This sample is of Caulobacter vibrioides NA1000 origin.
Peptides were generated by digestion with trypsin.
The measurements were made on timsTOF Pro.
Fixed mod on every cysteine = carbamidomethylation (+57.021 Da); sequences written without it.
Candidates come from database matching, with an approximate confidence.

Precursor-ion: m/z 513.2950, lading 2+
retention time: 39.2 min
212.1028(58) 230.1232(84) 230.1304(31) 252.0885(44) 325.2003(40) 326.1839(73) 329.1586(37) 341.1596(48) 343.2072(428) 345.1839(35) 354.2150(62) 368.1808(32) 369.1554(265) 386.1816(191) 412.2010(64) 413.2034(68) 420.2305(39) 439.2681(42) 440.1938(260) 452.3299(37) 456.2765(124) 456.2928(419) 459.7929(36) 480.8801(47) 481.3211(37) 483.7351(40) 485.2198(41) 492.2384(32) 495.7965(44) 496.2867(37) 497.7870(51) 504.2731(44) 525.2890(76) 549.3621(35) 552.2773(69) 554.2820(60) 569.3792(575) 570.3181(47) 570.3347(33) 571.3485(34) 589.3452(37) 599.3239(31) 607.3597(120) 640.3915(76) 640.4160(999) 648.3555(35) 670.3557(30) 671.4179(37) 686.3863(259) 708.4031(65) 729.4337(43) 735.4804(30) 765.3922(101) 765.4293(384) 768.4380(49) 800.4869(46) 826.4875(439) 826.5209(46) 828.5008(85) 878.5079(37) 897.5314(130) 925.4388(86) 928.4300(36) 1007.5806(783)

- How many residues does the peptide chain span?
  Its length is 9 residues.

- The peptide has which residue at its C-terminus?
  Arginine, written R.

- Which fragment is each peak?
  343.2072 y3 +PAR, 456.2928 y4 +L, 569.3792 y5 +L, 640.4160 y6 +A, 826.4875 y7 +W, 897.5314 y8 +A, 386.1816 b3 +QAW, 325.2003 y3-H2O, 326.1839 y3-NH3, 439.2681 y4-NH3, 369.1554 b3-NH3, 440.1938 b4-NH3, 329.1586 internal AWA

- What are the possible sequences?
  1. QAWALLPAR (prob. 99%)

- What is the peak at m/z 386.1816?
  It is b3 at m/z 386.1816: the first 3 residues (QAW), charge 1+.